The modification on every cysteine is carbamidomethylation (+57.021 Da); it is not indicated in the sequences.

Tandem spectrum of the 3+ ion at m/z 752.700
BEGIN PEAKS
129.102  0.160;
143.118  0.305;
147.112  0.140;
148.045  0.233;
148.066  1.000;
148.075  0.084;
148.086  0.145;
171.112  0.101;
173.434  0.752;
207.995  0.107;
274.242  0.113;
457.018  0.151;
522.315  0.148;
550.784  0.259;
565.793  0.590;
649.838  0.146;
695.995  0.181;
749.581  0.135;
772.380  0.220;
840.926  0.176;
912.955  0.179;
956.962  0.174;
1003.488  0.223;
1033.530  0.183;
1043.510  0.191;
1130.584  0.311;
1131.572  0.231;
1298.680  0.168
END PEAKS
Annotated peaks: y1 = 147.112 | y10 = 1033.530 | y11 = 1130.584 | y11++ = 565.793 | y13 = 1298.680 | y13++ = 649.838 | y16++ = 772.380 | y17++ = 840.926 | y19++ = 912.955 | y22++ = 1043.510 | y22+++ = 695.995 | b2 = 171.112 | y1-H2O = 129.102 | a2 = 143.118
Suggested sequence: GLSSSSGHASSPAPPSRPSSSTSK - 0.90
Modified residues: none
Molecular formula: C91H150N30O37
Share of listed intensity explained: 45%
Backbone bonds with an ion: 8 of 23
Precursor neutral mass: 2255.078 Da
Residues the ladder does not order: G1-L2, S6-G7, A9-S11, P12-A13, P15-S23

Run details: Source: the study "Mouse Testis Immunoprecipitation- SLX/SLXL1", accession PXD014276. This one is from Mus musculus. Experimental condition: material: testis lysate; treatment: SLX/SLXL1 antibody immunoprecipitation. Proteolysis: trypsin. These are HCD spectra.